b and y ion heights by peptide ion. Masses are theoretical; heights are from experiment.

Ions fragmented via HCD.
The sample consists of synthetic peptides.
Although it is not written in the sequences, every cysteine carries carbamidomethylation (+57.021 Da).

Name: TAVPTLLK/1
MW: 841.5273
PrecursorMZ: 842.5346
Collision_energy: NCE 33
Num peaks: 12
147.113 50 y1
173.092 110 b2
260.197 100 y2
272.160 90 b3
369.213 20 b4
373.281 120 y3
470.261 60 b5
474.329 50 y4
571.381 999 y5
583.345 120 b6
670.450 80 y6
696.429 50 b7

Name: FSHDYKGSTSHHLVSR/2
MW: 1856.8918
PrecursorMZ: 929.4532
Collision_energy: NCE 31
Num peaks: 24
175.119 100 y1
262.151 160 y2
361.219 140 y3
372.167 210 b3
474.303 170 y4
487.194 739 b4
611.362 250 y5
650.257 330 b5
686.360 230 y12^2+
743.873 170 y13^2+
748.421 140 y6
778.352 170 b6
798.881 50 b14^2+
812.403 649 y14^2+
835.453 70 y7
855.919 230 y15^2+
936.501 160 y8
1023.533 160 y9
1080.554 999 y10
1208.649 490 y11
1247.544 90 b11
1371.713 390 y12
1486.740 270 y13
1497.687 60 b13

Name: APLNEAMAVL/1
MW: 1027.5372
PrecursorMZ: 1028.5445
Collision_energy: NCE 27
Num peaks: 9
169.097 20 b2
282.181 20 b3
396.224 90 b4
525.267 509 b5
596.304 450 b6
727.344 639 b7
798.381 879 b8
897.450 999 b9
957.507 20 y9

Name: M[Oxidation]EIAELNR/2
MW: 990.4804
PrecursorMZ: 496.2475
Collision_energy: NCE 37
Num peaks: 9
175.119 250 y1
277.085 280 b2
289.162 100 y2
390.169 190 b3
402.246 390 y3
531.289 270 y4
602.326 999 y5
715.410 420 y6
844.452 100 y7

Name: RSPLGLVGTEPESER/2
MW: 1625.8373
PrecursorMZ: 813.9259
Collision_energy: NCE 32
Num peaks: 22
175.119 539 y1
244.140 170 b2
304.162 30 y2
391.194 410 y3
454.277 50 b4
617.289 999 y5
624.383 90 b6
723.451 170 b7
735.875 20 y14^2+
746.332 20 y6
780.473 30 b8
847.379 50 y7
881.520 100 b9
904.401 160 y8
1003.469 140 y9
1010.563 769 b10
1116.553 60 y10
1173.575 90 y11
1236.658 320 b12
1383.711 240 y13
1452.733 210 b14
1470.743 190 y14

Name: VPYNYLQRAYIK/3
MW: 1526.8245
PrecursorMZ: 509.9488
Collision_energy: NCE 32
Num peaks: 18
147.113 266 y1
197.128 67 b2
260.197 122 y2
423.260 33 y3
446.274 33 y7^2+
494.297 22 y4
527.806 122 y8^2+
553.293 22 b9^2+
584.827 577 y9^2+
634.825 11 b10^2+
650.398 55 y5
666.359 999 y10^2+
714.885 755 y11^2+
778.457 122 y6
891.541 167 y7
1054.604 122 y8
1168.647 133 y9
1331.711 55 y10

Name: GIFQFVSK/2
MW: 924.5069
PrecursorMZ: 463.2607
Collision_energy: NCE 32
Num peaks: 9
147.113 140 y1
171.113 340 b2
234.145 579 y2
318.181 40 b3
333.213 310 y3
378.208 100 y6^2+
480.282 699 y4
608.340 300 y5
755.409 999 y6

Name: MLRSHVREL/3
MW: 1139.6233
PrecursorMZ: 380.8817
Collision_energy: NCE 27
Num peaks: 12
313.166 70 b5^2+
327.190 80 y5^2+
370.706 10 y6^2+
417.246 100 y3
440.750 30 b7^2+
448.757 330 y7^2+
488.265 20 b4
505.299 999 y8^2+
516.314 210 y4
625.324 60 b5
653.373 10 y5
740.405 20 y6

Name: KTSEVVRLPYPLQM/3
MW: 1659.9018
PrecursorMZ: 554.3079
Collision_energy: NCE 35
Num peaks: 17
150.058 320 y1
159.095 40 b3^2+
230.150 30 b2
278.117 90 y2
400.735 20 b7^2+
446.225 10 b4
457.277 100 b8^2+
488.254 30 y4
505.803 150 b9^2+
545.293 20 b5
587.335 999 b10^2+
635.861 240 b11^2+
644.361 10 b6
692.403 210 b12^2+
756.433 50 b13^2+
913.547 20 b8
1173.663 40 b10

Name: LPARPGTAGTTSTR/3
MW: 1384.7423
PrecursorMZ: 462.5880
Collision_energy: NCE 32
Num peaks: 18
175.119 70 y1
268.171 30 b5^2+
276.167 30 y2
283.151 10 y5^2+
296.682 30 b6^2+
347.206 30 b7^2+
363.199 150 y3
438.282 999 b4
464.246 240 y4
474.741 20 y10^2+
565.294 170 y5
592.357 300 b6
622.315 699 y6
693.353 190 y7
764.441 30 b8
794.400 30 y8
821.463 30 b9
851.422 60 y9